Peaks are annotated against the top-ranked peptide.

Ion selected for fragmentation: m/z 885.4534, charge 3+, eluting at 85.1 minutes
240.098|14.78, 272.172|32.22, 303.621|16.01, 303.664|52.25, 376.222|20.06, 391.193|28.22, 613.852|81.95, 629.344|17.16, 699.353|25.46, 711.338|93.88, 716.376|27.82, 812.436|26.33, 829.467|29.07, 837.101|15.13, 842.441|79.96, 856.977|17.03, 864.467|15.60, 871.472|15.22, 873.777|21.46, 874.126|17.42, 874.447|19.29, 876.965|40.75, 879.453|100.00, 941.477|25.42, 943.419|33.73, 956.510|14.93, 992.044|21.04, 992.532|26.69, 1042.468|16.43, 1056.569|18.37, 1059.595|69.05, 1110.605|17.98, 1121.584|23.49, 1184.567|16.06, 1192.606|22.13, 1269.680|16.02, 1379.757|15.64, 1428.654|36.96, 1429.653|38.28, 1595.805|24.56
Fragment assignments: 272.172 = y2 +PR | 629.344 = y6 | 716.376 = y7 +S | 829.467 = y8 +I | 613.852 = y12++ | 956.510 = y19++ | 992.044 = y20++ +A | 1056.569 = y21++ +E | 842.441 = y24+++ +QRE | 943.419 = b8 | 1042.468 = b9 +V | 1428.654 = b13 | 699.353 = y7-NH3 | 812.436 = y8-NH3 | 1110.605 = y11-NH3 | 240.098 = b2-H2O | 879.453 = prec-H2O+++ | 1429.653 = b13 isotope
Rank 1: EQREEAAEVASLDVANIISGSGRPR
Probability: 90%
Elemental formula: C109H184N36O41
Precursor error: -1.4 ppm
Intensity explained: 51%
Bond coverage: 11 of 24
From protein: HIRA-interacting protein 3 (HIRIP3, Q9BW71)
Residues: 482-506
Measured neutral mass: 2653.338 Da
Stretches of unproven order: Q2-E4, A7-E8, A10-D13, V14-I17, G20-R23, P24-R25

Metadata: The study covers Caenorhabditis elegans and Homo sapiens. The proteins were cleaved with trypsin. Instrument: Q Exactive HF; fragmentation: HCD.